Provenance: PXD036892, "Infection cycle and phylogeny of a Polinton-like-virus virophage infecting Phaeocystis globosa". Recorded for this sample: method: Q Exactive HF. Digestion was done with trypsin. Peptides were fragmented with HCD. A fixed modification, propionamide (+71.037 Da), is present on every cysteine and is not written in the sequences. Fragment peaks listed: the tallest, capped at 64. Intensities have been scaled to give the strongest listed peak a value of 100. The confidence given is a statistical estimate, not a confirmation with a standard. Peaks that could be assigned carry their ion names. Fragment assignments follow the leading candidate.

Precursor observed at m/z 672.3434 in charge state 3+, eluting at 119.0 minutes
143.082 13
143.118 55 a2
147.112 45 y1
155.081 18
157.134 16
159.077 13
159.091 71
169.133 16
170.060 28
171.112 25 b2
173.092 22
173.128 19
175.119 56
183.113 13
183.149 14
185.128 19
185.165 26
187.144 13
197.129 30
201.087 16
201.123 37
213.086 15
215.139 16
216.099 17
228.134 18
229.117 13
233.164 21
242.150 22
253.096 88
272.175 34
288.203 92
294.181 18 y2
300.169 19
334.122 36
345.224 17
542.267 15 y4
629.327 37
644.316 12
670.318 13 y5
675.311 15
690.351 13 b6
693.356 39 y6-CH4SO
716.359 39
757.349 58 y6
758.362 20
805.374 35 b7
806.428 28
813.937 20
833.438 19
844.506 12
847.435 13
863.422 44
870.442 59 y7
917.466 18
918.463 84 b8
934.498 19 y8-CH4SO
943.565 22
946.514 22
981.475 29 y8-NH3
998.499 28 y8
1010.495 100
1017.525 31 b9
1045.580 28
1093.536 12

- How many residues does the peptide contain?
  It has 17 residues.

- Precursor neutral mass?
  Multiplying (m/z − 1.00728) by 3 gives a neutral mass of 2014.008 Da.

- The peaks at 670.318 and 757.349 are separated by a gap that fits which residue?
  The distance between the peaks is 87.031, which fits the residue mass of serine (S), 87.032.

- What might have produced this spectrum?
  GIDEKFDLVQLSQM(ox)TFK - 99%

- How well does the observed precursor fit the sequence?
  Computed m/z 672.3433, giving +0.1 ppm error.

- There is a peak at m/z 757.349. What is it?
  m/z 757.349 corresponds to y6, i.e. the last 6 residues (SQMTFK), charge 1+.

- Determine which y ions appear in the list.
  y1, y2, y4, y5, y6, y7 and y8.

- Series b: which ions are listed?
  b2, b6, b7, b8 and b9.